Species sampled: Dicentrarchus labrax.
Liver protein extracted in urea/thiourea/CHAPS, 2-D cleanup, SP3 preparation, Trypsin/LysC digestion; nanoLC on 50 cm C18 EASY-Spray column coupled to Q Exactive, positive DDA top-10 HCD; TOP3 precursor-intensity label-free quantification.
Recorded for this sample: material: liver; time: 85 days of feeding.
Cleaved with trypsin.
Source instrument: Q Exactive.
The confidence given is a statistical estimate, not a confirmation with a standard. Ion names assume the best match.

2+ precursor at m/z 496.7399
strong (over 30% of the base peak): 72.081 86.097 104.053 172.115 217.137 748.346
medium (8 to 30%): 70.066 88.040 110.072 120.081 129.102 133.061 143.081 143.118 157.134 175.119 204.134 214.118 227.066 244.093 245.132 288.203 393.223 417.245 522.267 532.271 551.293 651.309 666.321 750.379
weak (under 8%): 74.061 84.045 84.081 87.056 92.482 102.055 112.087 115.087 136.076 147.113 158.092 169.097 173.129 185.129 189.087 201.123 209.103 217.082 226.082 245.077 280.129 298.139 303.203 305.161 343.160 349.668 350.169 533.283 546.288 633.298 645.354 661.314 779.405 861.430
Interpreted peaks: a2 = 217.137, immonium L/I = 86.097, immonium M = 104.053, y6 = 748.346, y1 = 175.119, y2 = 288.203, b2 = 245.132, y3 = 417.245, y4 = 532.271, immonium D = 88.040, internal-ED-H2O = 227.066, y5 = 661.314, immonium E-H2O = 84.045, internal-LS-CO = 173.129, y1-NH3 = 158.092, y7 = 861.430, immonium E = 102.055, internal-ED = 245.077, internal-SE-CO = 189.087, internal-LS = 201.123, internal-SE = 217.082, immonium R-NH3 = 112.087
Best hit: MLSEDELR [very strong]
Mods: none | Calculated mass: 991.4644 Da | Precursor error: +0.8 ppm | Explained intensity: 51% | Neutral mass: 991.465 Da | Order not fixed by the main ion series: none
Probably mixed in: AHGATIM[+15.9949]AAVGDAVGK/3 at m/z 495.59, with y1 = 147.113, y2 = 204.134, b2 = 209.103, y3 = 303.203, y6 = 546.288, b6 = 551.293, y7 = 645.354